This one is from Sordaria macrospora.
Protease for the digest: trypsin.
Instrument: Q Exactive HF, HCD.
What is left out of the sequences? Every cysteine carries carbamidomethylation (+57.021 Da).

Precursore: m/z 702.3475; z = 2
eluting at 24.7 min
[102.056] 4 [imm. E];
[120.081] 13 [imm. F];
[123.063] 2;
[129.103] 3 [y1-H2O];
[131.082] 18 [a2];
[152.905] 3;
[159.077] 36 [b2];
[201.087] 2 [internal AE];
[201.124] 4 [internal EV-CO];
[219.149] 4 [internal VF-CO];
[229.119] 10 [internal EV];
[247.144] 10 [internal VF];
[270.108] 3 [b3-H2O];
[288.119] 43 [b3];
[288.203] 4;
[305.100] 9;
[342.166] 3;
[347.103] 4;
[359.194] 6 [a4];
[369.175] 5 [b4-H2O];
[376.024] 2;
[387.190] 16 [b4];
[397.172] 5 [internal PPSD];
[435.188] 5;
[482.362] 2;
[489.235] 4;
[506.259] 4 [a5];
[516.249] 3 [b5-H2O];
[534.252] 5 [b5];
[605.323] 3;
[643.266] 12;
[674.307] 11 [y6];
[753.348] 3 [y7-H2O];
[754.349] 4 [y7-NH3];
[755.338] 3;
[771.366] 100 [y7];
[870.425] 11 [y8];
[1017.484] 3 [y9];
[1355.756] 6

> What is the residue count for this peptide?
Peptide length = 13 residues.

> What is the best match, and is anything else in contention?
SAEVFVPPSDNNK [0.99]

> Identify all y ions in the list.
y6, y7, y8 and y9.

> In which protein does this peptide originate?
NADH-ubiquinone oxidoreductase (SMACR_05997, A0A8S8ZY97), residues 159 to 171.